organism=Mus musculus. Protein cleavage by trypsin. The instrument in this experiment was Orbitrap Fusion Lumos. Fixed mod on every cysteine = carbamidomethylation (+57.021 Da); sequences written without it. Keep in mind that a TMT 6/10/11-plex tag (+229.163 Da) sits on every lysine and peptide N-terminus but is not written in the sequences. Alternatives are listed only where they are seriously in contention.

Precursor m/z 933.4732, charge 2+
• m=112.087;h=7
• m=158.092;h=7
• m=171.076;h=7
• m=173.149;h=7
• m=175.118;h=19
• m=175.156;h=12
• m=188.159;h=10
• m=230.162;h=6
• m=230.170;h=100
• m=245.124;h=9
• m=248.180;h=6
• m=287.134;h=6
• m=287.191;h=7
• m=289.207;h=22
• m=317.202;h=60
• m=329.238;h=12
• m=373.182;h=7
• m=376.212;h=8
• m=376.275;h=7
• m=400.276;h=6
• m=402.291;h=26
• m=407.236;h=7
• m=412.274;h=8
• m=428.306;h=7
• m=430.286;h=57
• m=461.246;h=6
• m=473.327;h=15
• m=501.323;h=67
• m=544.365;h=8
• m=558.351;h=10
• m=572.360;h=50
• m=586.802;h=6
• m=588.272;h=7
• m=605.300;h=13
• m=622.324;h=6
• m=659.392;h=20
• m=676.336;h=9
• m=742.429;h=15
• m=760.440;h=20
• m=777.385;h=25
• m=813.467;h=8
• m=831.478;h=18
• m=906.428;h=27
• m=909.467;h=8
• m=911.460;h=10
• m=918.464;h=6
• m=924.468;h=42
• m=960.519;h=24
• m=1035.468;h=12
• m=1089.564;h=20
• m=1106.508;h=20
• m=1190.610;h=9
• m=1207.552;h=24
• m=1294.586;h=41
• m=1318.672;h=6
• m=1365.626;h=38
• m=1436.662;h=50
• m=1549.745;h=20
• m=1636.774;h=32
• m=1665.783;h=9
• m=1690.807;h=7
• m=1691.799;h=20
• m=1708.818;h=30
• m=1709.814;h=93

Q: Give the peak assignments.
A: 175.118 [y1 +R] | 461.246 [y4 +AQS] | 605.300 [y6 +GS] | 676.336 [y7 +A] | 777.385 [y8 +T] | 906.428 [y9 +E] | 1035.468 [y10 +E] | 1106.508 [y11 +A] | 1207.552 [y12 +T] | 1294.586 [y13 +S] | 1365.626 [y14 +A] | 1436.662 [y15 +A] | 1549.745 [y16 +L] | 317.202 [b1 +S] | 430.286 [b2 +L] | 501.323 [b3 +A] | 572.360 [b4 +A] | 659.392 [b5 +S] | 760.440 [b6 +T] | 831.478 [b7 +A] | 960.519 [b8 +E] | 1089.564 [b9 +E] | 1190.610 [b10 +T] | 1318.672 [b12 +AG] | 158.092 [y1-17] | 245.124 [y2-17] | 373.182 [y3-17] | 588.272 [y6-17] | 412.274 [b2-18] | 742.429 [b6-18] | 813.467 [b7-18] | 289.207 [a1] | 402.291 [a2] | 473.327 [a3] | 544.365 [a4] | 924.468 [parent-18^2] | 287.134 [int(SAQ)] | 112.087 [Imm-R-17] | 230.170 [whole tag]

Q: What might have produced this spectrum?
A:
- SLAASTAEETAGSAQSR (confident)

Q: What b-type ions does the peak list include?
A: b1, b2, b3, b4, b5, b6, b7, b8, b9, b10 and b12.

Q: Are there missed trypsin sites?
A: There are none.